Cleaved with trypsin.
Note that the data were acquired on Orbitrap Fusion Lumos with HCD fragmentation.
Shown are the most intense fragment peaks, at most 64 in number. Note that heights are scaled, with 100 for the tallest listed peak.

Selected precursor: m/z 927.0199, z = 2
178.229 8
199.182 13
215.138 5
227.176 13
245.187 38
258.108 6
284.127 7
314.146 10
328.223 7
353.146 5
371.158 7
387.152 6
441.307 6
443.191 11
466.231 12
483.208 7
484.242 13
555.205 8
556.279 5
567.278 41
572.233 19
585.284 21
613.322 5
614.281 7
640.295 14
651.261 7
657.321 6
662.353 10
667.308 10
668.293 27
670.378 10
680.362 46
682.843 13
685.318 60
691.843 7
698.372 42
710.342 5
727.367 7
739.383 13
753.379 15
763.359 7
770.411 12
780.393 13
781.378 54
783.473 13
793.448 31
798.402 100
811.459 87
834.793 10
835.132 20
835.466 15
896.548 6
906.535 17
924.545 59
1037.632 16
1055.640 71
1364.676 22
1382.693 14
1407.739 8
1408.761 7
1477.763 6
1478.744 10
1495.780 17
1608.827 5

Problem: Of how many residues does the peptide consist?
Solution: It contains 17 residues.

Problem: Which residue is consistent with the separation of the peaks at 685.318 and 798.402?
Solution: The difference is 113.084, which corresponds to leucine or isoleucine (L/I), residue mass 113.084.

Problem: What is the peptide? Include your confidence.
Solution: ANQEELLPEGSITLIIL
ID confidence: confident, 99%

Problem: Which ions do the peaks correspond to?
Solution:
- int IT, 215.138
- y2-H2O+, 227.176
- y2+, 245.187
- int QE, 258.108
- int PEG, 284.127
- b3+, 314.146
- int ITL, 328.223
- int PEGS, 371.158
- int QEE, 387.152
- int ITLI, 441.307
- b4+, 443.191
- int PEGSI, 484.242
- b5-NH3+, 555.205
- b5+, 572.233
- a6+, 657.321
- b6-H2O+, 667.308
- b6-NH3+, 668.293
- b6+, 685.318
- a7+, 770.411
- b7-H2O+, 780.393
- b7-NH3+, 781.378
- b7+, 798.402
- y10-H2O+, 1037.632
- y10+, 1055.640
- b13-H2O+, 1364.676
- b13+, 1382.693
- b14-H2O+, 1477.763
- b14-NH3+, 1478.744
- b14+, 1495.780